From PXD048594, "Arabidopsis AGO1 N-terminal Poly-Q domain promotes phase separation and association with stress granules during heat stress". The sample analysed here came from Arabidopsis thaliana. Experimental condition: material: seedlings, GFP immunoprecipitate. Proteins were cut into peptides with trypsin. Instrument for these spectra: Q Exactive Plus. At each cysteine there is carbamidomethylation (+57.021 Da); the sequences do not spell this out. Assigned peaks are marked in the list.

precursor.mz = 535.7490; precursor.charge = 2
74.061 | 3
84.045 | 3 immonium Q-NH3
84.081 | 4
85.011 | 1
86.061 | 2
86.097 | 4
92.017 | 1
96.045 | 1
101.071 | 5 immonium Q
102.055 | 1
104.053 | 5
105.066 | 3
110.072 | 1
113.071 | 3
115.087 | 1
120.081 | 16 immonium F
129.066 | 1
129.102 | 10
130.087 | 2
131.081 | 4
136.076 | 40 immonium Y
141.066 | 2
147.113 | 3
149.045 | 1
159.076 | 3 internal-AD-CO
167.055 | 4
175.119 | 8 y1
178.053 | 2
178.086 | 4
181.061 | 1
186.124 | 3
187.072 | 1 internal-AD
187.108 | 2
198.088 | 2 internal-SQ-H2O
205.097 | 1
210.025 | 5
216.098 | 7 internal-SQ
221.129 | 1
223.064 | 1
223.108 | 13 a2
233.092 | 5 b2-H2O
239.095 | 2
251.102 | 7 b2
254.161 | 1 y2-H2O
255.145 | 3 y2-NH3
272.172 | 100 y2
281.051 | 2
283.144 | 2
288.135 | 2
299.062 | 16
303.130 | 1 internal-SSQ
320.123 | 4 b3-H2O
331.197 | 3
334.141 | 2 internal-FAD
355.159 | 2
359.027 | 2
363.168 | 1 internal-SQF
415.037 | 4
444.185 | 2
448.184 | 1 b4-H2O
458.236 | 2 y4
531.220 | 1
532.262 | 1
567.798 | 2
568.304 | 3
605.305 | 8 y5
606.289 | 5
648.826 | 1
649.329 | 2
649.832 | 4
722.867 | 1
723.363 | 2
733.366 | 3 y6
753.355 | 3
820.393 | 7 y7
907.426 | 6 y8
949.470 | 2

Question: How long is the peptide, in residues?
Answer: A total of 9 residues.

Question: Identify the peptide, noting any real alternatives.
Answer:
1) YSSQFADPR	99%

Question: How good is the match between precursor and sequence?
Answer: Since the calculated m/z is 535.7487, the error works out to +0.5 ppm.

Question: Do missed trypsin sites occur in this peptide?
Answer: None were missed.

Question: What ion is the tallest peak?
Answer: The peak at m/z 272.172 is y2: the last 2 residues (PR), charge 1+.

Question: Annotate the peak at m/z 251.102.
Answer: The peak at m/z 251.102 comes from b2, that is, the first 2 residues (YS), charge 1+.